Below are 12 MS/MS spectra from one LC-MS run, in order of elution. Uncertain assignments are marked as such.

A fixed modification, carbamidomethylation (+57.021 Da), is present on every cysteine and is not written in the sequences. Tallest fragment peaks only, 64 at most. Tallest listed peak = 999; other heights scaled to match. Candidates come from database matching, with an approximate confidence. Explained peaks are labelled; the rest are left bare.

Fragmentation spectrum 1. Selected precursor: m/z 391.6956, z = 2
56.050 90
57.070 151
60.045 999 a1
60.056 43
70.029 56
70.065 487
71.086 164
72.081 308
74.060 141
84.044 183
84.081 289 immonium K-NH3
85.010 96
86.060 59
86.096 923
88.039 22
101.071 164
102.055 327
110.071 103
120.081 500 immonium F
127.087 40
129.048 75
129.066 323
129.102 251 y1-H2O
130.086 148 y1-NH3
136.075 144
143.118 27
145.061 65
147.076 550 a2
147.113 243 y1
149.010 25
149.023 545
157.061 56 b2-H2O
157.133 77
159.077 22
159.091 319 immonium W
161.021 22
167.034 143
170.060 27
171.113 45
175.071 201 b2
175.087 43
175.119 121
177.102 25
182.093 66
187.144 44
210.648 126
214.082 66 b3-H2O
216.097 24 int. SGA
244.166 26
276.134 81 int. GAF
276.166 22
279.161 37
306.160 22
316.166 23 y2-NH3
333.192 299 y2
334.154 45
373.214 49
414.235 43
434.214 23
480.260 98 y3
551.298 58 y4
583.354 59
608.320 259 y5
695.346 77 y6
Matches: {"SSGAFWK": "99%"}
Precursor mass error: +1.0 ppm
Share of listed intensity explained: 45%
Bonds covered: 6 of 6
Protein's organism: Homo sapiens
Observed mass: 781.377 Da

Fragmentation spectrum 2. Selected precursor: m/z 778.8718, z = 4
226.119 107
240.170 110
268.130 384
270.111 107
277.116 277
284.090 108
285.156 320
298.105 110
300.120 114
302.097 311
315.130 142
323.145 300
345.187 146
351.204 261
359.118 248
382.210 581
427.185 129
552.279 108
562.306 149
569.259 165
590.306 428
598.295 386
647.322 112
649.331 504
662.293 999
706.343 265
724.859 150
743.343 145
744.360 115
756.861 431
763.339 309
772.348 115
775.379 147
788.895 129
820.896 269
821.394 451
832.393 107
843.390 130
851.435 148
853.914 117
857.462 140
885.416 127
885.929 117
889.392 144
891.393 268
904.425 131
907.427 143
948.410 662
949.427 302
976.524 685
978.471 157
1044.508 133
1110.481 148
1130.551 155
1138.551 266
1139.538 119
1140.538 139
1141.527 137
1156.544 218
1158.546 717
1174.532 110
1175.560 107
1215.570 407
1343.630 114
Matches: unassigned
Observed mass: 3111.458 Da

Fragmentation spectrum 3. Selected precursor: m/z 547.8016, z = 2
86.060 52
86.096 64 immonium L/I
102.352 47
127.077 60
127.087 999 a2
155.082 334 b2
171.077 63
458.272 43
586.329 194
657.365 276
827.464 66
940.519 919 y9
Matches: {"GPSSGHPLKSK": "60%", "none of these": "40%"}
Observed mass: 1093.589 Da

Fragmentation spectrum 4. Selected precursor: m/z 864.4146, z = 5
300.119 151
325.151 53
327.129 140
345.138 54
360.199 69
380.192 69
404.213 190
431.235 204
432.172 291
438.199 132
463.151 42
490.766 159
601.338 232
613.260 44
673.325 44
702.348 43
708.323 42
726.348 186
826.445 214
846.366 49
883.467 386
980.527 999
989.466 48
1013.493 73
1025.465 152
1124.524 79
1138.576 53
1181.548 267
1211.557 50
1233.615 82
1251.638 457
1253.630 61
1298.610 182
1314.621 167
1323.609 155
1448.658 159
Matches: no reliable match
Observed mass: 4317.037 Da

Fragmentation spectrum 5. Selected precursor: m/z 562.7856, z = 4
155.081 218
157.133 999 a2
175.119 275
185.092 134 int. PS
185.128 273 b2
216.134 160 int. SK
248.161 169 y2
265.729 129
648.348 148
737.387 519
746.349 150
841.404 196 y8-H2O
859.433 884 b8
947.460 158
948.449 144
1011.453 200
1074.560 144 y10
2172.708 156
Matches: {"IASGRPYNPSMSKPDGWGVTK": "60%", "none of these": "40%"}
Observed mass: 2247.113 Da

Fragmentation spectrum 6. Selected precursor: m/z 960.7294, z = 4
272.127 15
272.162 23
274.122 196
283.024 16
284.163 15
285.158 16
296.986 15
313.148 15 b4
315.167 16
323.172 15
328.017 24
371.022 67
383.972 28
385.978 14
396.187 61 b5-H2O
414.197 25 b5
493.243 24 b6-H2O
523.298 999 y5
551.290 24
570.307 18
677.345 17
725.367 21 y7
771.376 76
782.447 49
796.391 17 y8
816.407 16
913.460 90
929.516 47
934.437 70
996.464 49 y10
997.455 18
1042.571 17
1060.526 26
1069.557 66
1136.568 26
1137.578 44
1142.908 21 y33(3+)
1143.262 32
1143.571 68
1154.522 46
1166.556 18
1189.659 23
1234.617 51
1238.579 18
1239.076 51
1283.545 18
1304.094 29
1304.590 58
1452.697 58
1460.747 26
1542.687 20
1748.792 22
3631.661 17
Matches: {"ASPGTPGTPELRPTFSPAFSRPSAFSSLAEASDPGPPR": "60%", "none of these": "40%"}
Observed mass: 3838.888 Da

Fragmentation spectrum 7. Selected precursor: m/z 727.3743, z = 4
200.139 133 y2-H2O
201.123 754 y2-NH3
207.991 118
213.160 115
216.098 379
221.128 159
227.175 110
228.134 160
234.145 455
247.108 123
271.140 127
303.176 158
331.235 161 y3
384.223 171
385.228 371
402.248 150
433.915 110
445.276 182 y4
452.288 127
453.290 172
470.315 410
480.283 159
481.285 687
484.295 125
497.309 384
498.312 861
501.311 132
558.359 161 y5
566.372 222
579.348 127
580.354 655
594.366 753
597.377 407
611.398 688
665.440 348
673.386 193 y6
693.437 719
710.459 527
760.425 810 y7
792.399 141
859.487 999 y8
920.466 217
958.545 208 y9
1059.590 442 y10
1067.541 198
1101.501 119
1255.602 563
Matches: {"GKPVYHFFGTSTFSQYTVVSDINLAK": "90%"}
Precursor mass error: +1.0 ppm
Share of listed intensity explained: 26%
Bonds covered: 8 of 25
Protein's organism: Homo sapiens
Observed mass: 2905.468 Da

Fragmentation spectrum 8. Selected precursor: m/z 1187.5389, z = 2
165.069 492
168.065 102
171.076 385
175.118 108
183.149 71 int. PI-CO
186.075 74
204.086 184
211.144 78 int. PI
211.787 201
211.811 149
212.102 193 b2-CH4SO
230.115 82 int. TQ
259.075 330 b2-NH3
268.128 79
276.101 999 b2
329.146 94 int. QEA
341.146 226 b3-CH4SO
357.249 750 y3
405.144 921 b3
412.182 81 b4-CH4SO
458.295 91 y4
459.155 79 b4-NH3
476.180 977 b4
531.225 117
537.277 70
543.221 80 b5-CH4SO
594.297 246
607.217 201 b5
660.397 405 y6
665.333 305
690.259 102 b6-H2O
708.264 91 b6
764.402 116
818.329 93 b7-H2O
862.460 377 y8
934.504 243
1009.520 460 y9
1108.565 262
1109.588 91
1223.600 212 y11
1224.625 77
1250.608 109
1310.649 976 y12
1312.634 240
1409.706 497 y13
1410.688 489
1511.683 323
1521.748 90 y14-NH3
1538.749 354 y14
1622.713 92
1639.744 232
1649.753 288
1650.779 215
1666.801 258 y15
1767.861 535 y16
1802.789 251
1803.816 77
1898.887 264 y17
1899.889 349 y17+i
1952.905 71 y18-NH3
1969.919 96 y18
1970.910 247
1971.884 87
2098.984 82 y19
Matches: {"M(ox)QEAMTQEVSDVFSDTTTPIK": "99%"}
Precursor mass error: -3.5 ppm
Share of listed intensity explained: 64%
Bonds covered: 14 of 20
Protein's organism: Homo sapiens
Observed mass: 2373.063 Da

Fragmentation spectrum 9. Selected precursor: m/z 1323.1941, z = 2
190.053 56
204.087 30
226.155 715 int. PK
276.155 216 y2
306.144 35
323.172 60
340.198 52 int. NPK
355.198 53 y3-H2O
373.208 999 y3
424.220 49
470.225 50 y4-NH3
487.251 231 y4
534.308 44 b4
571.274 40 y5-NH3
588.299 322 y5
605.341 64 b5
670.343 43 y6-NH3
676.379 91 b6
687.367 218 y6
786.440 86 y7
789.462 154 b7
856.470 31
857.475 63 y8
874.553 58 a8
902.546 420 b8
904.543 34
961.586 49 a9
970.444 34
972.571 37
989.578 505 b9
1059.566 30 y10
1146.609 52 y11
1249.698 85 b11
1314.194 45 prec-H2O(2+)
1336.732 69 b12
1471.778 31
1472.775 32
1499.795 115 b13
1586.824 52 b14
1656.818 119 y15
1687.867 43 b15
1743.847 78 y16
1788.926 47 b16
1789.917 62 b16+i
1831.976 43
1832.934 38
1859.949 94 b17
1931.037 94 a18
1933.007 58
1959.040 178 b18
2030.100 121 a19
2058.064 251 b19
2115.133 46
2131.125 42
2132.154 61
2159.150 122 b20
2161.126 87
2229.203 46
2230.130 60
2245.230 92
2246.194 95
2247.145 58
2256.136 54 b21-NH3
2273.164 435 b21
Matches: {"RYTIAALLSPYSYSTTAVVTNPKE": "99%"}
Precursor mass error: -0.4 ppm
Share of listed intensity explained: 85%
Bonds covered: 18 of 23
Protein's organism: Homo sapiens
Observed mass: 2644.374 Da

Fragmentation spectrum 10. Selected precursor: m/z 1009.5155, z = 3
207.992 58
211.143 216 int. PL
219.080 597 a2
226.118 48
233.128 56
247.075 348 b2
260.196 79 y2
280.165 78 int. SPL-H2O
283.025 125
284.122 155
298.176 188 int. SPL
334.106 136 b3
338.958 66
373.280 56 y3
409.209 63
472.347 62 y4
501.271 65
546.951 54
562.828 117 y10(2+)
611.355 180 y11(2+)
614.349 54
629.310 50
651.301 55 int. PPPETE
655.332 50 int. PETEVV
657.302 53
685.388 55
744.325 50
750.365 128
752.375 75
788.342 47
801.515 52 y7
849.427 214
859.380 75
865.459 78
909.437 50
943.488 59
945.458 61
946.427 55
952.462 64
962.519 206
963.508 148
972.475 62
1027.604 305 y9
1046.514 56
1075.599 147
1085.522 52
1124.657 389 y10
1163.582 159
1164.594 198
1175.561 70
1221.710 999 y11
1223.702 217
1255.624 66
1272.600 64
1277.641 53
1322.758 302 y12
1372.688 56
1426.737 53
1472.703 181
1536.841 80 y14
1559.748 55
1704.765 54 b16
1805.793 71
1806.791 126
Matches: {"DMSPLSETEMALGKDVTPPPETEVVLIK": "90%"}
Precursor mass error: +0.2 ppm
Share of listed intensity explained: 53%
Bonds covered: 11 of 27
Protein's organism: Homo sapiens
Observed mass: 3025.525 Da

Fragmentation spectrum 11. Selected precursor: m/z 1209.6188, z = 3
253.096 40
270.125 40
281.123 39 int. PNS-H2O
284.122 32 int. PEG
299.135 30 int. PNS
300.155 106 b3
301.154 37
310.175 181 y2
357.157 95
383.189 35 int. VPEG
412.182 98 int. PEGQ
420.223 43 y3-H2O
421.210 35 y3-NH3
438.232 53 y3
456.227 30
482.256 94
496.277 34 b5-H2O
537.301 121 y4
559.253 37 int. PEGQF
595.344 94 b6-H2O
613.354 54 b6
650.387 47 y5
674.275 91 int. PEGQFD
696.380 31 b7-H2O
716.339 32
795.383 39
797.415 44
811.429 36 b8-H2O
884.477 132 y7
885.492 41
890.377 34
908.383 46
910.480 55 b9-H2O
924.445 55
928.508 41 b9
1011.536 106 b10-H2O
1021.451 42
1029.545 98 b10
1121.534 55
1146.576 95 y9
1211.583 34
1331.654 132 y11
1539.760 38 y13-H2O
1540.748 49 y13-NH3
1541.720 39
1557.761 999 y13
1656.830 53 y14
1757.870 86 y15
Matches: {"LGELTVTDVTPNSVGLSWTVPEGQFDSFIVQYK": "90%"}
Precursor mass error: +4.2 ppm
Share of listed intensity explained: 79%
Bonds covered: 14 of 32
Protein's organism: Homo sapiens
Observed mass: 3625.835 Da

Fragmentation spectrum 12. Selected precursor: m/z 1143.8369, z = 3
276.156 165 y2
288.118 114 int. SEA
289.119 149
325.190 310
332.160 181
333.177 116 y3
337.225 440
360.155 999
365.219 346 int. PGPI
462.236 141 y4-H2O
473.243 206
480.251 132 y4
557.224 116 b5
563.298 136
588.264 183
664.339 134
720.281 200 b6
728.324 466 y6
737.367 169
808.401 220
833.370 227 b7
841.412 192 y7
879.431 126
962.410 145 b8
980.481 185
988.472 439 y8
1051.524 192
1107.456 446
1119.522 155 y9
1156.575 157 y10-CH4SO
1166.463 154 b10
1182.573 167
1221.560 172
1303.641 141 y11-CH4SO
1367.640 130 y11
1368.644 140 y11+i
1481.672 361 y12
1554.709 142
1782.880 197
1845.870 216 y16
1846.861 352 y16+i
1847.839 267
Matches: {"NPTDEYLEGM(ox)MSEAPGPINFTMFLTM(ox)FGEK": "85%", "NPTDEYLEGMM(ox)SEAPGPINFTMFLTM(ox)FGEK": "10%"}
The fragments leave the site open.
Precursor mass error: -2.1 ppm
Share of listed intensity explained: 48%
Bonds covered: 15 of 29
Protein's organism: Homo sapiens
Observed mass: 3428.489 Da

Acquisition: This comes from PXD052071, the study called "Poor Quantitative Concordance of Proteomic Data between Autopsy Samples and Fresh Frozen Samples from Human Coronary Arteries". Organism of origin: Homo sapiens. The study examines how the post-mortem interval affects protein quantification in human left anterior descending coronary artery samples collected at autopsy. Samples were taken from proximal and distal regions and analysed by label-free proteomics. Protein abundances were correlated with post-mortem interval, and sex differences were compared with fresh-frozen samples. The sample: material: left anterior descending coronary artery, distal segment. Enzyme used for proteolysis: trypsin. Data were collected with HCD fragmentation on Q Exactive HF.